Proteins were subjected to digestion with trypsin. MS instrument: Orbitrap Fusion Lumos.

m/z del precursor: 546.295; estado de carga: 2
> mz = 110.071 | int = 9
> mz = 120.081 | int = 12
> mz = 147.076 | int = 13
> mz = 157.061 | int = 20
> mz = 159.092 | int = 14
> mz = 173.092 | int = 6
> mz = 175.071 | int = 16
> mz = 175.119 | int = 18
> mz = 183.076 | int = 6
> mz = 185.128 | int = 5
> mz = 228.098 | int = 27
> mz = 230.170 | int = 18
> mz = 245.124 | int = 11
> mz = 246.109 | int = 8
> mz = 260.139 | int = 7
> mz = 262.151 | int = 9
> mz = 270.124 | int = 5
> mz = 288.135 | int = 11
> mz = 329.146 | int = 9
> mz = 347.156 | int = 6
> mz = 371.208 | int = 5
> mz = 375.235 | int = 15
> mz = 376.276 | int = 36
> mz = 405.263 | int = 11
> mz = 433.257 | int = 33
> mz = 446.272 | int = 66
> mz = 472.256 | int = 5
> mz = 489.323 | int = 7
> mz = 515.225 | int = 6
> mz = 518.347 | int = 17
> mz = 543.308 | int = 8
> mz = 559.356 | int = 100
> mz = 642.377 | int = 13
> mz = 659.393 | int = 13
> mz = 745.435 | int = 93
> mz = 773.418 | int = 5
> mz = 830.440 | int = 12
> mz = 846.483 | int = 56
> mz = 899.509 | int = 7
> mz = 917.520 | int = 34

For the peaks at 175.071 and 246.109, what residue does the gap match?
It works out to 71.038, which fits alanine (A) (residue mass 71.037).

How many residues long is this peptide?
A total of 10 residues.

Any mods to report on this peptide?
No, nothing to report.

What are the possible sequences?
SSATWLALSR, probability 99%

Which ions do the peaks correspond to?
175.119: y1, 262.151: y2, 375.235: y3, 446.272: y4, 559.356: y5, 745.435: y6, 846.483: y7, 917.520: y8, 175.071: b2, 246.109: b3, 347.156: b4, 830.440: b8, 245.124: y2-NH3, 899.509: y8-H2O, 157.061: b2-H2O, 228.098: b3-H2O, 329.146: b4-H2O, 515.225: b5-H2O, 147.076: a2, 173.092: int AT, 185.128: int LA, 260.139: int TW-CO, 270.124: int TW-H2O, 288.135: int TW, 371.208: int WLA, 472.256: int ATWL, 159.092: immonium W

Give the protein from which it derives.
Sodium/potassium-transporting ATPase subunit alpha (ATP1A1, A0ABI8A2Q4), residues 444 to 453.

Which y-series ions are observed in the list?
y1, y2, y3, y4, y5, y6, y7 and y8.

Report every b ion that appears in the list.
b2, b3, b4 and b8.

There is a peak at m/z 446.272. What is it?
What appears at m/z 446.272 is y4, namely the last 4 residues (ALSR), charge 1+.